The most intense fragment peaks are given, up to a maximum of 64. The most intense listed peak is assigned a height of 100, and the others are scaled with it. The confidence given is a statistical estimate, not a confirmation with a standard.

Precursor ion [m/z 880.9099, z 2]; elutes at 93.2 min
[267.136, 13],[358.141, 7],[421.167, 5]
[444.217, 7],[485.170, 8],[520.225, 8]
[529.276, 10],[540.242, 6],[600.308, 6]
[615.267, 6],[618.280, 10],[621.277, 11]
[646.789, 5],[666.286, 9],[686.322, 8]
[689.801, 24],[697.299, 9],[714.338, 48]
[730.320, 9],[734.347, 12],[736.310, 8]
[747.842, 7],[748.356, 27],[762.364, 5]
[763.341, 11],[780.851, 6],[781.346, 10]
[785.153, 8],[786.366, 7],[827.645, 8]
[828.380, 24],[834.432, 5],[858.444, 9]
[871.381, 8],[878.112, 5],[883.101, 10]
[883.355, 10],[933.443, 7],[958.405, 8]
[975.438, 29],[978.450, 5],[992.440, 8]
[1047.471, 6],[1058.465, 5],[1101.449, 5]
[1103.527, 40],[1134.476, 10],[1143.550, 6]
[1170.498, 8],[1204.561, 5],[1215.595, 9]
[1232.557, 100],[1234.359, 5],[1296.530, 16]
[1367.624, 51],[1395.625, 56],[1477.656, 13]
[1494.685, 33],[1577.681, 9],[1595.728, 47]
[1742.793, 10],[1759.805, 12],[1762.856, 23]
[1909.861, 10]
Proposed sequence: NKDQEVNFQEYVTF (confidence 99%)
Mods: none | Elemental formula: C79H113N19O27 | Monoisotopic mass: 1759.8053 Da | Mass error: -0.0 ppm | Explained intensity: 57% | Protein: Protein S100-A6 (S100A6, P06703) | Residues: 63-76 | Precursor neutral mass: 1759.805 Da | Specificity: one end was not made by the enzyme
Assigned peaks: y2 267.136; y4 529.276; b5 615.267; b11-NH3²⁺ 689.801; b6 714.338; b12²⁺ 747.842; y6 786.366; b7 828.380; y7 933.443; b8 975.438; y8 1047.471; b9 1103.527; a10 1204.561; b10 1232.557; a11 1367.624; b11 1395.625; b12-NH3 1477.656; b12 1494.685; b13 1595.728

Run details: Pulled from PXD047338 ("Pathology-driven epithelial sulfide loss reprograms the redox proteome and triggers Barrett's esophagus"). This sample is of Homo sapiens origin. Digest: trypsin. Mass spectrometer used: timsTOF Pro 2.